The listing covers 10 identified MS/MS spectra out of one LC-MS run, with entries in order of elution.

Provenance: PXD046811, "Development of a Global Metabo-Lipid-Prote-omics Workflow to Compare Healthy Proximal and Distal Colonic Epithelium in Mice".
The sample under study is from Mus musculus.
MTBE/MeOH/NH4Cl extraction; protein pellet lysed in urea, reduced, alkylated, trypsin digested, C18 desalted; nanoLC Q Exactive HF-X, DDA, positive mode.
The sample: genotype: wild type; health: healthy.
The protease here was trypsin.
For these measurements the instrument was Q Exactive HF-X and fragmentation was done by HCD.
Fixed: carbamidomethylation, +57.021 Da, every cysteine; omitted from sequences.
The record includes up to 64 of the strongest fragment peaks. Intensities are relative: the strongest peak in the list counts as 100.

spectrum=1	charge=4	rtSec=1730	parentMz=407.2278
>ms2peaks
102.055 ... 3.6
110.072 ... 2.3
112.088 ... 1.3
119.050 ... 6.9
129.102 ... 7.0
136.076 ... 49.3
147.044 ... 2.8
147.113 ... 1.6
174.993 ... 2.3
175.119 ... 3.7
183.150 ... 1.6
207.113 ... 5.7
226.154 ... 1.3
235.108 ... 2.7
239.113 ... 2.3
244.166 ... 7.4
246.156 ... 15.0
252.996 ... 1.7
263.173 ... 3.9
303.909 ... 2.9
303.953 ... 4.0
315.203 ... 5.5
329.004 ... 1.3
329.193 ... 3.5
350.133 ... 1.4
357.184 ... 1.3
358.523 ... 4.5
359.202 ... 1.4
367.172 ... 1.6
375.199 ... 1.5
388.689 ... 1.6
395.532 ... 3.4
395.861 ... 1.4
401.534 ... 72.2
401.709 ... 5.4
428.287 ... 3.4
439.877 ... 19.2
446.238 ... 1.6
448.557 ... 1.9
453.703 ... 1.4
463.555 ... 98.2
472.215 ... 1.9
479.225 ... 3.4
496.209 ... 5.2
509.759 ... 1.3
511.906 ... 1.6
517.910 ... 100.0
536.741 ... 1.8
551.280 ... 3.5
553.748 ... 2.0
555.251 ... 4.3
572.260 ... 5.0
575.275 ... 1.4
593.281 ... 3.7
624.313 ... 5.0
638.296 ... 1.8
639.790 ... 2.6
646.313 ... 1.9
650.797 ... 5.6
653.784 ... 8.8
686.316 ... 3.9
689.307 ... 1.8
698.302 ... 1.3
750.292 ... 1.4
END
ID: KVSKQEEASGGPLAPK (fairly confident)
From protein: Vasodilator-stimulated phosphoprotein (Vasp, P70460)
Taxon: Mus musculus
Measured neutral mass: 1624.882 Da
Peak labels: y(1) (147.113); y(2) (244.166); y(4) (428.287); y(5)(2+) (263.173); b(3) (315.203); b(11)(2+) (551.280); y(1)-H2O (129.102); y(2)-H2O (226.154); immonium E (102.055)

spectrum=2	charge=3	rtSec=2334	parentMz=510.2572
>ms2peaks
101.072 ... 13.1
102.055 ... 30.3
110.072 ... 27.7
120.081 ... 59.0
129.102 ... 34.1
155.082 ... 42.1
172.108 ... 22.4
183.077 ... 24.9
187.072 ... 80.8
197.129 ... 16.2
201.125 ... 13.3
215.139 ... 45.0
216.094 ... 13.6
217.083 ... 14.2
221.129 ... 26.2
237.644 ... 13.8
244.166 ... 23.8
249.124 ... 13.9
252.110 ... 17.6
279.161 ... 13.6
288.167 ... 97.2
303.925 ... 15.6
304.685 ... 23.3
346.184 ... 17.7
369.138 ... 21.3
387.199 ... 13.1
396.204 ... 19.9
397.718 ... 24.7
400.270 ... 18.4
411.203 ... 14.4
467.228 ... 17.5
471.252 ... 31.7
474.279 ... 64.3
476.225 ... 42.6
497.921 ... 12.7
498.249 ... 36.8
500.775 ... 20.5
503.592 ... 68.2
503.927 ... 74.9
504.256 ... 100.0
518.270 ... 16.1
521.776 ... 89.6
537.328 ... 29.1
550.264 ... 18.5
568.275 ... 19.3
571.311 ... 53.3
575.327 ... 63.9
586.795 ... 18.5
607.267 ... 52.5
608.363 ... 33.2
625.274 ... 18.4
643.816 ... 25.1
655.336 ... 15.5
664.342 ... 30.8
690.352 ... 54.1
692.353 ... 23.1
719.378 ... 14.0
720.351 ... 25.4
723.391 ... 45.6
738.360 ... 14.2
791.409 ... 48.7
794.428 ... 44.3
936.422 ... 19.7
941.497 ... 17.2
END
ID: ELNHMLTDTGNRK (confident)
From protein: Protein S100-A16 (S100a16, Q9D708)
Taxon: Mus musculus
Measured neutral mass: 1527.750 Da
Peak labels: y(4) (474.279); y(4)(2+) (237.644); y(5) (575.327); y(5)(2+) (288.167); y(6) (690.352); y(7) (791.409); y(7)(2+) (396.204); y(9)(2+) (518.270); y(10)(2+) (586.795); y(11)(2+) (643.816); b(5) (625.274); b(6) (738.360); y(1)-H2O (129.102); y(5)-H2O(2+) (279.161); y(7)-H2O(2+) (387.199); b(4)-H2O (476.225); b(5)-H2O (607.267); b(6)-H2O (720.351); b(7)-H2O(2+) (411.203); b(8)-H2O (936.422); a(1) (102.055); a(2) (215.139); prec-H2O(3+) (504.256); internal-TD (217.083); internal-NH (252.110); immonium H (110.072)
Looks chimeric with: QAGEVTFADAHRPK [z=3] - y(2) (244.166); y(3) (400.270); y(4) (537.328); y(5) (608.363); y(6) (723.391); y(7) (794.428); y(8) (941.497)

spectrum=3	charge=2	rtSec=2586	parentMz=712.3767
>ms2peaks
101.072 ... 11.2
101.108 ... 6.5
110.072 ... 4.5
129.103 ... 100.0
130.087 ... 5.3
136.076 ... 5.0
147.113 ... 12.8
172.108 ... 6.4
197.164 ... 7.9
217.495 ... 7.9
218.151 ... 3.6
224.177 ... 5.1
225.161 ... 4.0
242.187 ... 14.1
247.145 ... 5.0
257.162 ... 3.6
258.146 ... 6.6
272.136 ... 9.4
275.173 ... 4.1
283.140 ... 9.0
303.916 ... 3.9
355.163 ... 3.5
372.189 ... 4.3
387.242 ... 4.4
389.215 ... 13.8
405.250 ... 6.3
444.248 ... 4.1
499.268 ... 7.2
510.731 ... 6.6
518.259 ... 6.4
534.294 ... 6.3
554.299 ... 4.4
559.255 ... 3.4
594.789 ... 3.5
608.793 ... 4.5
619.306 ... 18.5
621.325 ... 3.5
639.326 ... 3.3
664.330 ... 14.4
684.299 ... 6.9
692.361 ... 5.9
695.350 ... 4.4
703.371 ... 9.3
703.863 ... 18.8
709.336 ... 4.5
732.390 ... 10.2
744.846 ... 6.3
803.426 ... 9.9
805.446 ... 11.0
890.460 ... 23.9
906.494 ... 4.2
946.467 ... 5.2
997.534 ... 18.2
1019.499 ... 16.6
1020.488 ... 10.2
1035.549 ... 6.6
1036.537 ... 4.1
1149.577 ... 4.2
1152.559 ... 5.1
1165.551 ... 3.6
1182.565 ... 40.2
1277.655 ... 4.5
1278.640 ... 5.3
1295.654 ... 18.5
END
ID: KLYESALTENQK (confident)
From protein: Protein phosphatase 1 regulatory subunit 12B (Ppp1r12b, Q8BG95)
Taxon: Mus musculus
Measured neutral mass: 1422.739 Da
Peak labels: y(1) (147.113); y(2) (275.173); y(3) (389.215); y(4) (518.259); y(5) (619.306); y(6) (732.390); y(7) (803.426); y(8) (890.460); y(9) (1019.499); y(10) (1182.565); y(11) (1295.654); b(2) (242.187); b(3) (405.250); b(4) (534.294); b(5) (621.325); b(6) (692.361); b(7) (805.446); b(8) (906.494); b(10) (1149.577); b(11)(2+) (639.326); y(1)-H2O (129.103); y(1)-NH3 (130.087); y(2)-H2O (257.162); y(2)-NH3 (258.146); y(3)-NH3 (372.189); b(2)-H2O (224.177); b(2)-NH3 (225.161); b(3)-H2O (387.242); a(1) (101.108); prec-H2O(2+) (703.371); prec-NH3(2+) (703.863); immonium Q (101.072); immonium Y (136.076)

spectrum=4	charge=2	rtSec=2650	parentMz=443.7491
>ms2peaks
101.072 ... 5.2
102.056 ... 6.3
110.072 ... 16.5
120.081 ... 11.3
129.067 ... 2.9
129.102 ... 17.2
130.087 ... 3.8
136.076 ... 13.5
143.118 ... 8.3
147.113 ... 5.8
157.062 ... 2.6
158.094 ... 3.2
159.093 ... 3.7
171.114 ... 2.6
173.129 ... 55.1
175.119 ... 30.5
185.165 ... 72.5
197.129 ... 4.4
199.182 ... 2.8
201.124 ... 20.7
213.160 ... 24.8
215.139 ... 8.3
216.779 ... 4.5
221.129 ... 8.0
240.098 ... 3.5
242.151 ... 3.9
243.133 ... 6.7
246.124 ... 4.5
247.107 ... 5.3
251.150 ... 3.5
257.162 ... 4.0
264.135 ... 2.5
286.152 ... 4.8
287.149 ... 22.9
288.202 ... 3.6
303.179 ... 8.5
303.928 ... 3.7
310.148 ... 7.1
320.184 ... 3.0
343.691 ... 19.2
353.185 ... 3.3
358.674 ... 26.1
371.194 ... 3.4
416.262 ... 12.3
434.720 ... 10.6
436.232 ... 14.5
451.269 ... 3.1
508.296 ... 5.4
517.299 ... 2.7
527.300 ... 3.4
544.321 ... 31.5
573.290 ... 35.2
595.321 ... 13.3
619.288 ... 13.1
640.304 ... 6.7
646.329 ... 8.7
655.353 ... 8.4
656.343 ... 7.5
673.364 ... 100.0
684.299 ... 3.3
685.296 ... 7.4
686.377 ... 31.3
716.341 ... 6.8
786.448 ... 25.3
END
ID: SIIHNFR (fairly confident)
From protein: 1-phosphatidylinositol 4,5-bisphosphate phosphodiesterase (Plcb4, Q91UZ1)
Taxon: Mus musculus
Measured neutral mass: 885.484 Da
Peak labels: y(1) (175.119); y(3) (436.232); y(4) (573.290); y(4)(2+) (287.149); y(5) (686.377); y(5)(2+) (343.691); b(2) (201.124); b(4) (451.269); y(1)-NH3 (158.094); a(2) (173.129); immonium H (110.072); immonium F (120.081)

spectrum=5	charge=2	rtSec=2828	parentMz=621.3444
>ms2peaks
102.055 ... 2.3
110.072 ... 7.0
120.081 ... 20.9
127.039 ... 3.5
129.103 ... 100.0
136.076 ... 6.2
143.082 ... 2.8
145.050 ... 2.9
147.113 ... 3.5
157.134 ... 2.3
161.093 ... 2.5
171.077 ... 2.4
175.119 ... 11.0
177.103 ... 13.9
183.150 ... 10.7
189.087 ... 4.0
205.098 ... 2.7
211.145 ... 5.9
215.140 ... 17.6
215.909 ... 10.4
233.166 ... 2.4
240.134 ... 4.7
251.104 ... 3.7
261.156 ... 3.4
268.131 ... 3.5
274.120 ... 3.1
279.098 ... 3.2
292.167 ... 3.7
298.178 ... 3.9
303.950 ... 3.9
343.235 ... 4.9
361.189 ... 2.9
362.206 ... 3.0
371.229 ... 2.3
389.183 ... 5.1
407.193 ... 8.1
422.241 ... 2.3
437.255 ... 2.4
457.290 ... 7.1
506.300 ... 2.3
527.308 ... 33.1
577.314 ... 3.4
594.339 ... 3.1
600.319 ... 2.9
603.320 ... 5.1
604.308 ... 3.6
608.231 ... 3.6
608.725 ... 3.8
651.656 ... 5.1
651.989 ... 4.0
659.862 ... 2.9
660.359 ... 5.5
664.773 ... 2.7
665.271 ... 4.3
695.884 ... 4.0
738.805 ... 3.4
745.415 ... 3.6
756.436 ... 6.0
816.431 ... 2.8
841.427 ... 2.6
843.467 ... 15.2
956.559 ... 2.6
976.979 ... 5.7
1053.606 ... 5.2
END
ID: STPISGLEPGRK (confident)
Measured neutral mass: 1240.674 Da
Peak labels: y(1) (147.113); y(4) (457.290); y(7) (756.436); y(8) (843.467); y(8)(2+) (422.241); y(9) (956.559); y(10) (1053.606); y(10)(2+) (527.308); b(2) (189.087); y(1)-H2O (129.103); b(2)-H2O (171.077); b(3)-H2O (268.131); a(2) (161.093); immonium E (102.055)

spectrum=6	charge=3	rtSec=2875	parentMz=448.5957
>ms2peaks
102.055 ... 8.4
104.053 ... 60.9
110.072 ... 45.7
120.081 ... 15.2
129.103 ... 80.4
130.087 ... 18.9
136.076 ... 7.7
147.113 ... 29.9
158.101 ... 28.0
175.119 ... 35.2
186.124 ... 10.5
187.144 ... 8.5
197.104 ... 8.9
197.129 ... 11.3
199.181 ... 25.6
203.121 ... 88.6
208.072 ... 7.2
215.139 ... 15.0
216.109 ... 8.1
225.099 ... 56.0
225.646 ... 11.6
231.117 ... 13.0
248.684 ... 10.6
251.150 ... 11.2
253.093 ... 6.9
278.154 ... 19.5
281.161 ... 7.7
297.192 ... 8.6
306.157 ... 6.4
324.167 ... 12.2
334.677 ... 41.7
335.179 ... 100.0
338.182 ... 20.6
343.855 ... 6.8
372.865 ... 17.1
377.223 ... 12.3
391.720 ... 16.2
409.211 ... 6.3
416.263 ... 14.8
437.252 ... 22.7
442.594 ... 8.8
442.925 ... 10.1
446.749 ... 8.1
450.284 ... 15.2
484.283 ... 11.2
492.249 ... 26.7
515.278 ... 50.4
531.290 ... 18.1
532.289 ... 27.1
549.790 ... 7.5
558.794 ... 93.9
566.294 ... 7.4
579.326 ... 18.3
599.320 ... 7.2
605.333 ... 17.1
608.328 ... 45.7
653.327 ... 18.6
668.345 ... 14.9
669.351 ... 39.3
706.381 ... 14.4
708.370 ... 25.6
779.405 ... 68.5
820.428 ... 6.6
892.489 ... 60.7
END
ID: GKKPLNTLDVMK (confident)
From protein: Synaptopodin-2 (Synpo2, Q91YE8)
Taxon: Mus musculus
Measured neutral mass: 1342.765 Da
Peak labels: y(1) (147.113); y(2) (278.154); y(3) (377.223); y(4) (492.249); y(5) (605.333); y(6) (706.381); y(7) (820.428); b(2) (186.124); b(9)(2+) (484.283); y(1)-H2O (129.103); y(1)-NH3 (130.087); b(3)-NH3 (297.192); prec-H2O(3+) (442.594); prec-NH3(3+) (442.925); immonium M (104.053)

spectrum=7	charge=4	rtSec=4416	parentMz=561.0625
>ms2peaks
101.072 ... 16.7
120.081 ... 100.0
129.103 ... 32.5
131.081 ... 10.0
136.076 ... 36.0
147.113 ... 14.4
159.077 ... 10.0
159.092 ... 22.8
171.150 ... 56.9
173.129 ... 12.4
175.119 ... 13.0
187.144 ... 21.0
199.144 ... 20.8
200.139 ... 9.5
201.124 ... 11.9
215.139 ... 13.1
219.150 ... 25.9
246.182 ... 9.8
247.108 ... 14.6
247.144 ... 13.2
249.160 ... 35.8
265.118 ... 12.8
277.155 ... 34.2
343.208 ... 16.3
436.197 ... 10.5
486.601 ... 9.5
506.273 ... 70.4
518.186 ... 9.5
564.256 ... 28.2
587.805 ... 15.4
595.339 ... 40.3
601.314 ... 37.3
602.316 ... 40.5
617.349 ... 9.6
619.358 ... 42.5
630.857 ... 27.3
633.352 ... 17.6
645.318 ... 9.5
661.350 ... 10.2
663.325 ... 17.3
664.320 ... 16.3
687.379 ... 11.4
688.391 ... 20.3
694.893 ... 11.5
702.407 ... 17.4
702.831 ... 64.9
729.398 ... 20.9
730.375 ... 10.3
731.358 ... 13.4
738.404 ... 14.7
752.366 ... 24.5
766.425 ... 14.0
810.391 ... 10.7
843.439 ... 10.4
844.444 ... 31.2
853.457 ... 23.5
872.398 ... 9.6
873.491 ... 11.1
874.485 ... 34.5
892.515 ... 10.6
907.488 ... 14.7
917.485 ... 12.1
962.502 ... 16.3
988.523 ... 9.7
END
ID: KVASRPGPVPEAAQSFLYAPR (fairly confident)
From protein: Myosin-14 (Myh14, Q6URW6)
Taxon: Mus musculus
Measured neutral mass: 2240.221 Da
Peak labels: y(1) (175.119); y(3) (343.208); y(4) (506.273); y(5) (619.358); y(6) (766.425); y(7) (853.457); b(12)(2+) (595.339); b(13)(2+) (630.857); b(14)(2+) (694.893); b(15)(2+) (738.404); b(15)-H2O(2+) (729.398); immonium Q (101.072); immonium F (120.081); immonium Y (136.076)

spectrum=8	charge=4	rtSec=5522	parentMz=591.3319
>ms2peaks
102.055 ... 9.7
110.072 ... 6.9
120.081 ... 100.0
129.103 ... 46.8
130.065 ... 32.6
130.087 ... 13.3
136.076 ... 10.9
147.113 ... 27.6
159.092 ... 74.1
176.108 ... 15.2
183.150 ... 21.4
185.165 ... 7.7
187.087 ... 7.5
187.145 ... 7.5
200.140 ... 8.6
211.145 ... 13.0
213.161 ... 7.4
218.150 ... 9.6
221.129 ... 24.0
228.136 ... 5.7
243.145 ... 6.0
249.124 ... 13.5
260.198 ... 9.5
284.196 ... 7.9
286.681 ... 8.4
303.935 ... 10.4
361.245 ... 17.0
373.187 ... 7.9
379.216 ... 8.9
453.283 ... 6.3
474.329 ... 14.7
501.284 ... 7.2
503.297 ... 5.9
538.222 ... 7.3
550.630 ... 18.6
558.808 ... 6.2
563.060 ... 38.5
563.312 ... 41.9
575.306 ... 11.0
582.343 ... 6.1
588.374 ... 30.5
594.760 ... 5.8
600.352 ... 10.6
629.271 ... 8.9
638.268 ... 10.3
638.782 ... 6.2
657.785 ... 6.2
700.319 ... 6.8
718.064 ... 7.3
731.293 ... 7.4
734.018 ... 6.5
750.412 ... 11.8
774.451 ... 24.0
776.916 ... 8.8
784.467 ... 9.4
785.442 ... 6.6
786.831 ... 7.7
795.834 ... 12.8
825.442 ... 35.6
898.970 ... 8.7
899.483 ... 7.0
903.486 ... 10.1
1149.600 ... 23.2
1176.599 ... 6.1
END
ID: LPLNKFPGFAKPGMEQYLLAK (fairly confident)
From protein: Sorting nexin-9 (Snx9, Q91VH2)
Taxon: Mus musculus
Measured neutral mass: 2361.298 Da
Peak labels: y(1) (147.113); y(2) (218.150); y(10) (1149.600); y(10)(2+) (575.306); y(14)(2+) (776.916); y(15)(2+) (825.442); y(15)(3+) (550.630); y(16)(2+) (898.970); y(19)(3+) (718.064); y(20)(3+) (750.412); y(20)(4+) (563.060); b(2) (211.145); y(1)-H2O (129.103); y(1)-NH3 (130.087); y(2)-H2O (200.140); a(2) (183.150); internal-PGFA (373.187); internal-PLNK (453.283); internal-PGFAK (501.284); internal-LNKF (503.297); internal-PLNKF (600.352); immonium E (102.055); immonium F (120.081); immonium Y (136.076); y(20)(4+)+i (563.312)
Looks chimeric with: FTDDDKTDHLSWEWNLTIK [z=4] - b(2) (249.124); y(2) (260.198); y(3) (361.245); y(4) (474.329); y(5) (588.374); y(6) (774.451)

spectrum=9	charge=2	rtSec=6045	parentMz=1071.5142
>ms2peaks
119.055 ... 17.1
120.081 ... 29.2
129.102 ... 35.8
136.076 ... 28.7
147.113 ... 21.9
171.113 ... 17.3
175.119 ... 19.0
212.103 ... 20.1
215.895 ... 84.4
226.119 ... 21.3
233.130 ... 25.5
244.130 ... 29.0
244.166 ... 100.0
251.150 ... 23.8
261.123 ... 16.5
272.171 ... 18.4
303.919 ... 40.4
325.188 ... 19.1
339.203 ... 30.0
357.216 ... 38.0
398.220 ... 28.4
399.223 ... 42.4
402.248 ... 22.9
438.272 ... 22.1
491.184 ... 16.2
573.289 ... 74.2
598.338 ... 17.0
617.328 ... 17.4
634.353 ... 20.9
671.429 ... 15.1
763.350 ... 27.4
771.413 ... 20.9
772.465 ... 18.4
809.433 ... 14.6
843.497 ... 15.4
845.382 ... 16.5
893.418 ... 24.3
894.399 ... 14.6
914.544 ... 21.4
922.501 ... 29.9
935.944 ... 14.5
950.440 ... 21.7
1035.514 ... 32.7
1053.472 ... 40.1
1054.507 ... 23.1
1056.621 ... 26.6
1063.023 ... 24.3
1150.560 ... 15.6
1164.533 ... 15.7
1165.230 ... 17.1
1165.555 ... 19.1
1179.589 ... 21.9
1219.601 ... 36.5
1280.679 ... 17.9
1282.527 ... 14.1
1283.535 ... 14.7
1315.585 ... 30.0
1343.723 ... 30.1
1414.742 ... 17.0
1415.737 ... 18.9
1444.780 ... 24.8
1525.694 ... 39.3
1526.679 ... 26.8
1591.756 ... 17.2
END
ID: DKLPYPYDDPFSLMTDPK (fairly confident)
From protein: Glutathione peroxidase 2 (Gpx2, Q9JHC0)
Taxon: Mus musculus
Measured neutral mass: 2141.014 Da
Peak labels: y(1) (147.113); y(2) (244.166); y(9) (1035.514); y(10) (1150.560); y(13) (1525.694); y(13)(2+) (763.350); y(15)(2+) (893.418); b(2) (244.130); b(3) (357.216); b(5) (617.328); y(1)-H2O (129.102); b(2)-H2O (226.119); b(3)-H2O (339.203); immonium F (120.081); immonium Y (136.076)

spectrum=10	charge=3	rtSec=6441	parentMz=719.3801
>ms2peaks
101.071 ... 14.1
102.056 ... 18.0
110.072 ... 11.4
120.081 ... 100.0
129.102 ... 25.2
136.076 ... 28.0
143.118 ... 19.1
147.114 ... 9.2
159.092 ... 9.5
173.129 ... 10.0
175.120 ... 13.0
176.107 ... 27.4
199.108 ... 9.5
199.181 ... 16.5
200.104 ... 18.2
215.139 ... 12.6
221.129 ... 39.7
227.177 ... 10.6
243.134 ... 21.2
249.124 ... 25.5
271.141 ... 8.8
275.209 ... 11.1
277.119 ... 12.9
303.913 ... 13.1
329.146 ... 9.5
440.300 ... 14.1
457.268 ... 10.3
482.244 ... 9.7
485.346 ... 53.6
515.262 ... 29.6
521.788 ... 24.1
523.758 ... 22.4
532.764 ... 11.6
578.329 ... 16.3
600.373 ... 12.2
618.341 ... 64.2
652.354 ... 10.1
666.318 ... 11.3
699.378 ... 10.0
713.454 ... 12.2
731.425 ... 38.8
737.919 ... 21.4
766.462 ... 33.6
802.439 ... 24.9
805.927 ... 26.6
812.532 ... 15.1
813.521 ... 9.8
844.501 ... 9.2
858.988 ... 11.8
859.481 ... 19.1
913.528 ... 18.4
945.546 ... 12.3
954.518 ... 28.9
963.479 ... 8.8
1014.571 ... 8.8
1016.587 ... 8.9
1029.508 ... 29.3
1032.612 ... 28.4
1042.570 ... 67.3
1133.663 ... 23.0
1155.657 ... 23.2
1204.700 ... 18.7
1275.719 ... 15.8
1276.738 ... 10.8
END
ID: FTPTVPHCSLATLIGLCLR (fairly confident)
From protein: Cytosolic iron-sulfur assembly component 2A (Ciao2a, Q9DCL2)
Taxon: Mus musculus
Measured neutral mass: 2155.118 Da
Peak labels: y(1) (175.120); y(5) (618.341); y(6) (731.425); y(7) (844.501); y(8) (945.546); y(9) (1016.587); y(14)(2+) (805.927); y(17)(2+) (954.518); b(2) (249.124); a(2) (221.129); immonium H (110.072); immonium F (120.081)